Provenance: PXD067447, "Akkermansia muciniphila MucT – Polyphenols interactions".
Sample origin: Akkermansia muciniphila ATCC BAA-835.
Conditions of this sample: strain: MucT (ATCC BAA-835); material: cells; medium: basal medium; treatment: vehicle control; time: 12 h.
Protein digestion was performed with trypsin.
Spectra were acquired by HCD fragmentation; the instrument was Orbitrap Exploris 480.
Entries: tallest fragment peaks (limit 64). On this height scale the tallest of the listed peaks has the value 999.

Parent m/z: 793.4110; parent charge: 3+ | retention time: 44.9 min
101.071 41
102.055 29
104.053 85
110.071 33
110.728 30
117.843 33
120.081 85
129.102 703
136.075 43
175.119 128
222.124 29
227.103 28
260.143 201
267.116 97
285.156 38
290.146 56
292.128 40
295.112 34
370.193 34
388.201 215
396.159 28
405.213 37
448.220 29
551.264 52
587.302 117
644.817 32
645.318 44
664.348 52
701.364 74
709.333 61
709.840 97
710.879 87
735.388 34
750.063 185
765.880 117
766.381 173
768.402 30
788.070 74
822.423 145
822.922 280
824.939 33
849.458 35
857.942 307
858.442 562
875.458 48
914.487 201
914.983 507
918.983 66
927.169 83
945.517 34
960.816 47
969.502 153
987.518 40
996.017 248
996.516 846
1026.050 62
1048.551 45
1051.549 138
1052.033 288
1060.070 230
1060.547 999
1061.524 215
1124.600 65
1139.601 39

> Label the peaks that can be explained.
y1 +R (175.12), y2 +D (290.15), y11^2 (587.30), y12^2 +D (644.82), y13^2 +E (709.33), y14^2 +L (765.88), y15^2 +L (822.42), y16^2 +A (857.94), y17^2 +L (914.49), y18^2 +Y (996.02), b2 +MK (260.14), b3 +Q (388.20), b4 +Y (551.26), b5 +L (664.35), b6 +A (735.39), b3-H2O (370.19), int. QYL (405.21), Q immonium (101.07), E immonium (102.06), M immonium (104.05), Y immonium (136.08), y12^2 M+1 (645.32), y13^2 M+1 (709.84), y14^2 M+1 (766.38), y15^2 M+1 (822.92), y16^2 M+1 (858.44)

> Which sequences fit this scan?
MKQYLALLEDVLSNGAGREDR
How sure: secure, 99%
Could also be: nothing close

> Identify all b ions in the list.
b2, b3, b4, b5 and b6.